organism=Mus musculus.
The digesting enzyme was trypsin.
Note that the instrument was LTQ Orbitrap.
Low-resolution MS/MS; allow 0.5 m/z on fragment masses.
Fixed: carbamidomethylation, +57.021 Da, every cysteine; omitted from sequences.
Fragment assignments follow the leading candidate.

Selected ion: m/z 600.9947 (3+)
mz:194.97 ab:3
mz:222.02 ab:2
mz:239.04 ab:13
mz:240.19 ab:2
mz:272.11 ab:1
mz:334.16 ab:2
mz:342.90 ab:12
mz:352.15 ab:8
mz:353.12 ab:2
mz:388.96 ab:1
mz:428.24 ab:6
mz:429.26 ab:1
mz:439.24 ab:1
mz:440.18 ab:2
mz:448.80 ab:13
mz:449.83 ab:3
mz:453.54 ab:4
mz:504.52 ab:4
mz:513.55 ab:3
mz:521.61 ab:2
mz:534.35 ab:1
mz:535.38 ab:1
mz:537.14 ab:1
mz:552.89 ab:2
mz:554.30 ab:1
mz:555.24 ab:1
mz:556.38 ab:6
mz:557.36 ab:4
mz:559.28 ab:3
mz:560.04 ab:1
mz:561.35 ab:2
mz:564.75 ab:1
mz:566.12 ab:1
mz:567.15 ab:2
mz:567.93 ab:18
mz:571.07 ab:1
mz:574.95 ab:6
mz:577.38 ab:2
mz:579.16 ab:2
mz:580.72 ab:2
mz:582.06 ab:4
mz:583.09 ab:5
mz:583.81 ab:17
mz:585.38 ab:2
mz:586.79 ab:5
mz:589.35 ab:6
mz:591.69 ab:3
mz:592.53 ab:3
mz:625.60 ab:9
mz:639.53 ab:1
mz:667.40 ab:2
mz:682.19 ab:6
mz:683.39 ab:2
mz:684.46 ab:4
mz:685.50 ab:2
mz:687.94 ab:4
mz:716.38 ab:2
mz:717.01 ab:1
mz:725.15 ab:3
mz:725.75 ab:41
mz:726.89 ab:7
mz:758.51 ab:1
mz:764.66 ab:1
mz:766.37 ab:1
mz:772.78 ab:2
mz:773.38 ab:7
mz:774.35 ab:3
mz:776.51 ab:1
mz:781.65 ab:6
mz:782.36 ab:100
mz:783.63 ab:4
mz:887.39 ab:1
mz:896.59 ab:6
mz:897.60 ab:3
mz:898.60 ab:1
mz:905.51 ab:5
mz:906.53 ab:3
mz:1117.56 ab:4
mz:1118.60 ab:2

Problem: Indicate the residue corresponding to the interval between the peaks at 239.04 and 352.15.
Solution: Spacing 113.11 -> leucine or isoleucine (L/I), residue mass 113.08.

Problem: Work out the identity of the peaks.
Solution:
* 428.24 = y4
* 556.38 = y5 +K
* 684.46 = y6 +K
* 896.59 = y8 +PD
* 448.80 = y8++
* 513.55 = y9++ +E
* 582.06 = y10++ +H
* 625.60 = y11++ +S
* 725.75 = y13++ +SL
* 782.36 = y14++ +L
* 239.04 = b2 +TH
* 352.15 = b3 +L
* 905.51 = b8
* 1117.56 = b10 +PD
* 559.28 = b10++
* 342.90 = y6++ or y9+++
* 353.12 = b3 isotope
* 429.26 = y4 isotope
* 685.50 = y6 isotope
* 897.60 = y8 isotope
* 906.53 = b8 isotope
* 1118.60 = b10 isotope

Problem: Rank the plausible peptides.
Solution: THLSLSHEPDKKGVPR, firm, 99%

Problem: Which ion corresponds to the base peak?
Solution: The signal at m/z 782.36 corresponds to y14++, namely the last 14 residues (LSLSHEPDKKGVPR), charge 2+.

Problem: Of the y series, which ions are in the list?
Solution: y4, y5, y6, y8, y9, y10, y11, y13 and y14.

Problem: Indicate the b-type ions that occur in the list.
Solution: b2, b3, b8 and b10.

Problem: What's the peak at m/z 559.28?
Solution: What appears at m/z 559.28 is b10++, namely the first 10 residues (THLSLSHEPD), charge 2+.